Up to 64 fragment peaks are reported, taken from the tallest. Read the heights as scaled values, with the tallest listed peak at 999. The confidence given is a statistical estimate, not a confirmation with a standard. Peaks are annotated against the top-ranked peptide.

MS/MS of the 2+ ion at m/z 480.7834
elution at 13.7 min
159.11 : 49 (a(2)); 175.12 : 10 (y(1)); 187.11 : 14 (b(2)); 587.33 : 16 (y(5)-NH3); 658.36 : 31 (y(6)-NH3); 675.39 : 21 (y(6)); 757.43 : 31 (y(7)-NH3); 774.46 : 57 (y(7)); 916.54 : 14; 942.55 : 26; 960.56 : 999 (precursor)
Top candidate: SVVATTRAR
Match confidence: 0.90
Modifications: none
Molecular formula: C39H73N15O13
Error: +1.1 ppm
Backbone bonds with an ion: 3 of 8
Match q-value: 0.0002
Measured neutral mass: 959.552 Da
Residues whose order the peaks leave open: S1-V2, A4-A8

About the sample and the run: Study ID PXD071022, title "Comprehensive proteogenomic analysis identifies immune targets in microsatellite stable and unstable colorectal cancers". Sample: Homo sapiens. Sample details: material: primary tumor tissue (colon); clinical group: colorectal adenocarcinoma; extract: HLA class I peptides (W6/32 immunoprecipitation). Note that the peptides were measured with no protease digestion. For these measurements the instrument was Orbitrap Ascend.